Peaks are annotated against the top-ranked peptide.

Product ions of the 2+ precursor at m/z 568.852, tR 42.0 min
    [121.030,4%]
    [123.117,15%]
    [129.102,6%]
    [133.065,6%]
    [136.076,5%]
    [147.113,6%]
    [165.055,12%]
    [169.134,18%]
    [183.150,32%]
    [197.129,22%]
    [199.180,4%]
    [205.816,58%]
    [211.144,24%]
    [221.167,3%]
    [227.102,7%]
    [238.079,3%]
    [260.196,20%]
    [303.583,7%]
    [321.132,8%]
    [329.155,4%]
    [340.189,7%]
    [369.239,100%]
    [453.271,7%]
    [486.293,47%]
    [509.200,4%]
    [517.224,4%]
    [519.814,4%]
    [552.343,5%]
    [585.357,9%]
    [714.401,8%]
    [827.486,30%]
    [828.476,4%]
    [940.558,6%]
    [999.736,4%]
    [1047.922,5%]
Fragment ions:
ion	m/z
y1 +K	147.11
y2 +L	260.20
y4 +PE	486.29
y5 +V	585.36
y6 +E	714.40
y7 +I	827.49
y8 +L	940.56
b2 +VP	197.13
b5 +LIE	552.34
y1-H2O	129.10
a2	169.13
internal PEL	340.19
internal PLIE	453.27
Sequence: VPLIEVPELK (prob. 99%)
Intensity explained: 37%
Cleavages seen: 7 of 9
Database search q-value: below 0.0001
Protein: A-type ATP synthase subunit D (atpD, Q8U4A4)
Order not shown by the fragments: V1-P2, P7-E8

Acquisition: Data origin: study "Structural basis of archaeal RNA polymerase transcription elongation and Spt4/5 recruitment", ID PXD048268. Material from Pyrococcus furiosus was analysed. Recorded for this sample: material: His-tag affinity eluate from cell lysate; genotype: His-tagged rpoD (RNA polymerase subunit D); treatment: pulldown bait: His-tagged RNA polymerase; time: 12 hours growth; medium: half-strength SME with yeast extract, peptone, pyruvate; setting: 95 °C, anaerobic. Digestion of the proteins employed trypsin. Recorded on Q Exactive HF.